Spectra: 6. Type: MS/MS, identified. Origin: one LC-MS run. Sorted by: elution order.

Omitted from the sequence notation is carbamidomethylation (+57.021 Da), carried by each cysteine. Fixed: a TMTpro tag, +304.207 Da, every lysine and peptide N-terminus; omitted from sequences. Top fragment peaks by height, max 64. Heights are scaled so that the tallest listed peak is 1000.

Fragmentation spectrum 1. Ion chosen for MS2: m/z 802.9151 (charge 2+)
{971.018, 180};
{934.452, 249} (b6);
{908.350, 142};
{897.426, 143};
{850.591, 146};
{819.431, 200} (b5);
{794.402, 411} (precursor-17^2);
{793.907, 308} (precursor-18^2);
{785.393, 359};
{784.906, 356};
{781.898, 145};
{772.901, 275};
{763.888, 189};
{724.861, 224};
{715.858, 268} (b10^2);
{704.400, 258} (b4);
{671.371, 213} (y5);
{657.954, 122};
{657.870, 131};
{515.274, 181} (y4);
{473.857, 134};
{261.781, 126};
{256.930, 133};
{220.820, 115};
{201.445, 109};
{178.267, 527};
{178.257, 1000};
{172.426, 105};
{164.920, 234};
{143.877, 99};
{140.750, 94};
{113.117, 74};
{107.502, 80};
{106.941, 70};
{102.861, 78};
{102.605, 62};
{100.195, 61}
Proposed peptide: RGADDDRGPWR (firm)
Protein: Eukaryotic translation initiation factor 3 subunit A (Eif3a, P23116)
Protein positions: 1101-1111
Species: Mus musculus

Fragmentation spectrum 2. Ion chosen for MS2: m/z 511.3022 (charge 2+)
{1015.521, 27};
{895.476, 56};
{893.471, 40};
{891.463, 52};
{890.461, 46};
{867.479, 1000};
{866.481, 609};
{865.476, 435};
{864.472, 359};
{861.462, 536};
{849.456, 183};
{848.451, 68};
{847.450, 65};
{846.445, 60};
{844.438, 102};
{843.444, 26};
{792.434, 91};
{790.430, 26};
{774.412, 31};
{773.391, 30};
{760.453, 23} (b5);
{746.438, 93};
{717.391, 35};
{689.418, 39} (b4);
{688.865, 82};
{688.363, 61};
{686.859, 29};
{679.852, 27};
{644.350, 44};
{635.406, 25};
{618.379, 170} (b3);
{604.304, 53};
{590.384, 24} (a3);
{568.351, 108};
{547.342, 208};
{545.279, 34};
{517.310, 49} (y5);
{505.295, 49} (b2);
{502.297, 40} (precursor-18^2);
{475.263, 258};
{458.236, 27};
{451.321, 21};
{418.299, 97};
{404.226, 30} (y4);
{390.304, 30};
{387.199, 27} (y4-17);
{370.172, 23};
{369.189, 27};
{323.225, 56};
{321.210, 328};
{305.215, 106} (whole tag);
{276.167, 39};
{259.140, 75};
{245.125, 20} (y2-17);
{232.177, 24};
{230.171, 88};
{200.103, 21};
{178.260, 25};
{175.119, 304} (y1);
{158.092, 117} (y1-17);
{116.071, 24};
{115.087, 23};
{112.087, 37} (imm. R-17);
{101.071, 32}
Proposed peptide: AEIAASR (good)
Likely interfering peptide: GRLEEVGNQAR (3+, m/z 511.62): 545.279 [y5], 644.350 [y6], 773.391 [y7], 1015.521 [y9]

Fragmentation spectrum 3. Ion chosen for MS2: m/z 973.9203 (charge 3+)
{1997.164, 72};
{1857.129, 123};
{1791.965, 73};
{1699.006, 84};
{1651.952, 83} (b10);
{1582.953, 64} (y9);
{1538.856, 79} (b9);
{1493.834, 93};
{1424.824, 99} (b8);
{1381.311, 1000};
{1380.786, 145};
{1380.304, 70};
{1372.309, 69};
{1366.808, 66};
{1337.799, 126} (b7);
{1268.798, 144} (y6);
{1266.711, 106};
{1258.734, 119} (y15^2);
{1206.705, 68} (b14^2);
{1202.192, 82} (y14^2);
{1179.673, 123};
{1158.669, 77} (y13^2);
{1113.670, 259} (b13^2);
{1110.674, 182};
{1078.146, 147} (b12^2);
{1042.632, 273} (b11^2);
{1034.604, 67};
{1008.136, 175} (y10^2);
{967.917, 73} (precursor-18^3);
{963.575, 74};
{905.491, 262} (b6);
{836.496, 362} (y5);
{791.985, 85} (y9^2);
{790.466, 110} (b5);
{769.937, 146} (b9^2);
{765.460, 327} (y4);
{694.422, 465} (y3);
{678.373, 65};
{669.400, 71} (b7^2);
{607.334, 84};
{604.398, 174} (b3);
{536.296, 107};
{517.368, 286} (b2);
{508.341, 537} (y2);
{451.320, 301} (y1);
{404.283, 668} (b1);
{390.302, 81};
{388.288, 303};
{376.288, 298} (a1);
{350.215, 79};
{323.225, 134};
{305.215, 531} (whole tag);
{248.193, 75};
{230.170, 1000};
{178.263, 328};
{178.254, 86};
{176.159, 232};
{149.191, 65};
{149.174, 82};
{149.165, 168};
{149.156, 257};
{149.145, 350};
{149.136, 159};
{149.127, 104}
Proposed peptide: VLSGEDKSNIKAAWGK (firm)

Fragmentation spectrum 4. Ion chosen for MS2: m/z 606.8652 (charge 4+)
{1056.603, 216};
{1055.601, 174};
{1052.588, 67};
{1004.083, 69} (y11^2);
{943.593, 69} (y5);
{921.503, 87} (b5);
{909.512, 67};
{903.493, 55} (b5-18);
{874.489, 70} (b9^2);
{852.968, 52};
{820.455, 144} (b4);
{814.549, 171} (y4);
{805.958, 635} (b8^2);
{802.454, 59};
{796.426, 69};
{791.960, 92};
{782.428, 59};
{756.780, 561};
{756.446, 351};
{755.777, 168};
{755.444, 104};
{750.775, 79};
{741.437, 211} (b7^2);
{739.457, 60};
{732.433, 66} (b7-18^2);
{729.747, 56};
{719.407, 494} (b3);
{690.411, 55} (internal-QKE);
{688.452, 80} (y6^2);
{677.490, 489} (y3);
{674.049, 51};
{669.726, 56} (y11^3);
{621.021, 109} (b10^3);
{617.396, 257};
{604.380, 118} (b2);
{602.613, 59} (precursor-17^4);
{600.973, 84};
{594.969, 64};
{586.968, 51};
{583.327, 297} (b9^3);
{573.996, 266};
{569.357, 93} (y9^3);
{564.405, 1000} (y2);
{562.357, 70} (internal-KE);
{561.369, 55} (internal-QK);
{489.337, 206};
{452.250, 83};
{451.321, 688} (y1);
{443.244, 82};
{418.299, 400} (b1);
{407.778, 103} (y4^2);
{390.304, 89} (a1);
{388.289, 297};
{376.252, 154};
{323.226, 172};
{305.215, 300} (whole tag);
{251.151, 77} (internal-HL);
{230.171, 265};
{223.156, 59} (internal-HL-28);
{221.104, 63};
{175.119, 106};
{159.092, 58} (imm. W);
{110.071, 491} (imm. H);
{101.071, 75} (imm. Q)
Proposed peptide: IWDTTQKEHLLK (firm)
Protein: WD repeat-containing protein 1 (Wdr1, O88342)
Protein positions: 84-95
Species: Mus musculus

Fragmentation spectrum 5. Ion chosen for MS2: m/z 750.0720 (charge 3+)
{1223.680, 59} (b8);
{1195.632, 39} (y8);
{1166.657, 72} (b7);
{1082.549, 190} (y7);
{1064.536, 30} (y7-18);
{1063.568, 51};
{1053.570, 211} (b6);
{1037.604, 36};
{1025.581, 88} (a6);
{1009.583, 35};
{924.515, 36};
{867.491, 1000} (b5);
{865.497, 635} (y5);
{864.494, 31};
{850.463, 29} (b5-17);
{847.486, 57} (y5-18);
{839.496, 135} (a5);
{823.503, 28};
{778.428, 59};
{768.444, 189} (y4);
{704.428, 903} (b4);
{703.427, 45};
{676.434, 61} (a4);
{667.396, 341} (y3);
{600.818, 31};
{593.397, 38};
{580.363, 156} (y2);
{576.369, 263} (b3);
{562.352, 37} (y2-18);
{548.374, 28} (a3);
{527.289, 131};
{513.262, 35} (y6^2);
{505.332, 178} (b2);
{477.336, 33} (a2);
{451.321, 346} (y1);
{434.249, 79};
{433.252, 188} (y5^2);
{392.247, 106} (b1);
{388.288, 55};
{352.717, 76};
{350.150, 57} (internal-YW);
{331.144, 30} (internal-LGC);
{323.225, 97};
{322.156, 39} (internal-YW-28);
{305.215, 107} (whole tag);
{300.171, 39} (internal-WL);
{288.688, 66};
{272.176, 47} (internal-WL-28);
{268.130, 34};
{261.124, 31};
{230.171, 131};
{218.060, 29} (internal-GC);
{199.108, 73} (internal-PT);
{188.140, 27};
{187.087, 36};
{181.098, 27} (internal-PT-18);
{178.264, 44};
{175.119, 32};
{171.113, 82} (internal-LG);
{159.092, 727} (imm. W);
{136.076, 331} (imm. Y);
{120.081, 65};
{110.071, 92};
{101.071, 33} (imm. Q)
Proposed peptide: SIAQYWLGCPTSEK (firm)
Protein: Vitronectin (Vtn, P29788)
Protein positions: 465-478
Species: Mus musculus

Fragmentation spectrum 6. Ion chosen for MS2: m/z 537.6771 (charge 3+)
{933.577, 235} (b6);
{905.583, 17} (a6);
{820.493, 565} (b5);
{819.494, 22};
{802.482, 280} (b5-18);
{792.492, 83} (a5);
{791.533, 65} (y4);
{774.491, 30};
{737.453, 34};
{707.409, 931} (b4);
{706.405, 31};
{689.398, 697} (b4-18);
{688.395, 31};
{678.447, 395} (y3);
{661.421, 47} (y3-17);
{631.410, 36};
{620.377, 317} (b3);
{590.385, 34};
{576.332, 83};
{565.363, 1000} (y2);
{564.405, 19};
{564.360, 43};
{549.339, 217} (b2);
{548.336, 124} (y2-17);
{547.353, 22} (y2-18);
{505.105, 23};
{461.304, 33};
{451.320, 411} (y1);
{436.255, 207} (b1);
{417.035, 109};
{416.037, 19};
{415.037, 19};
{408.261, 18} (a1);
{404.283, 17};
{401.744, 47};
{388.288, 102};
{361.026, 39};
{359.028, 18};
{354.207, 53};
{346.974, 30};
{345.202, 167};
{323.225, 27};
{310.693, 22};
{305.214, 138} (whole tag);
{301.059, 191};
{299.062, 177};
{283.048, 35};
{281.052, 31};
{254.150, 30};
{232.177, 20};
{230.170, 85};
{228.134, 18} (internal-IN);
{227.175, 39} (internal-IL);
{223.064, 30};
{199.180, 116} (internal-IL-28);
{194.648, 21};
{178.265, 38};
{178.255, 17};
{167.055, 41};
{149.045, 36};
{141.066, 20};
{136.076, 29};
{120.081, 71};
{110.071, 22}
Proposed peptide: MLASILINK (firm)
Protein: Protein unc-45 homolog B (Unc45b, Q8CGY6)
Protein positions: 353-361
Species: Mus musculus

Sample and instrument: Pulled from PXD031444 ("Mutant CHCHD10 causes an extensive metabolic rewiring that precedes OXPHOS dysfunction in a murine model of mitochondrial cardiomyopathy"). The sample was taken from Mus musculus. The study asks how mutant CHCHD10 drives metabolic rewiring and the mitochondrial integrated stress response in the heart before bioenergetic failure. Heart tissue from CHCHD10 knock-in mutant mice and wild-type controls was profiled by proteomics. Sample details: material: heart. Digest: trypsin. Instrument: Orbitrap Fusion Lumos; fragmentation: HCD.